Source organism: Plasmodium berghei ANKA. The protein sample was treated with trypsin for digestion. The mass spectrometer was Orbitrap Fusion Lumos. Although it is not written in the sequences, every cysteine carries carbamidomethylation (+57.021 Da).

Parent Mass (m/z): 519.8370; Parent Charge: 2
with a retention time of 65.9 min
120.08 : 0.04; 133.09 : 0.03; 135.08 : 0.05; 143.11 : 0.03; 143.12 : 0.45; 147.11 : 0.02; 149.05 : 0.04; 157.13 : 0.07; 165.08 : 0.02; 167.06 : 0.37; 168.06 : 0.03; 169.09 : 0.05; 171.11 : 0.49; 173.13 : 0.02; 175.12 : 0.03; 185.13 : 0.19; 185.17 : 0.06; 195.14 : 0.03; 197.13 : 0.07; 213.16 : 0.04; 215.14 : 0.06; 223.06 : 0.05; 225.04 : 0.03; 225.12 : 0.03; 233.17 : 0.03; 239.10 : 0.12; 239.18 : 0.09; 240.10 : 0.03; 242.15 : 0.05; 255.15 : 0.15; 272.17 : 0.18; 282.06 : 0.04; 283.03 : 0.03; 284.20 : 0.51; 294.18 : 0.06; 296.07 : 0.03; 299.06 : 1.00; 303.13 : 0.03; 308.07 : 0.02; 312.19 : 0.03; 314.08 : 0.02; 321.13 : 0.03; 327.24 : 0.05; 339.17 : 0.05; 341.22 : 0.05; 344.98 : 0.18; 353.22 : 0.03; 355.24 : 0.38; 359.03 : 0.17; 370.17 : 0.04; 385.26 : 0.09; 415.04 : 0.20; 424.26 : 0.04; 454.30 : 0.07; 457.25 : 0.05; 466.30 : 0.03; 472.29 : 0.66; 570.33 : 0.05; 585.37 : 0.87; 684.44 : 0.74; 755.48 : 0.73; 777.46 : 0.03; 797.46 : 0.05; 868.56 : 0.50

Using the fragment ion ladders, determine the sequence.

Precursor (2+) at m/z 519.8370: neutral mass 1037.659 Da.

Here is the y series, read from the C-terminus and starting from water plus a proton (19.018):
y1 175.12: +156.10 = R
y2 272.17: +97.05 = P
y3 385.26: +113.09 = L/I
y4 472.29: +87.03 = S
y5 585.37: +113.08 = L/I
y6 684.44: +99.07 = V
y7 755.48: +71.04 = A
y8 868.56: +113.08 = L/I
Gap from the last y ion to MH+: 170.11 = a mass that would fit A + V, or G + L/I

Take a proton (1.007) as the start and read the b series from the N-terminus:
b2 171.11: +170.10 = a mass that would fit A + V, or G + L/I
b3 284.20: +113.09 = L/I
b4 355.24: +71.04 = A
b5 454.30: +99.06 = V

Result: (170.10 Da)LAVLSLPR, incomplete where a mass is shown. L is written for L/I.

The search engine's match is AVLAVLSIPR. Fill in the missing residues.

AV weighs 170.106, for the gap of 170.10.
Calculated mass 1037.660 Da; observed 1037.659 Da.

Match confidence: 0.99
Annotation: 175.12 y1, 272.17 y2, 385.26 y3, 472.29 y4, 585.37 y5, 684.44 y6, 755.48 y7, 868.56 y8, 171.11 b2, 284.20 b3, 355.24 b4, 454.30 b5, 255.15 y2-NH3, 143.12 a2, 327.24 a4, 157.13 LA-CO internal, 185.13 LA internal, 185.17 VL-CO internal, 213.16 VL internal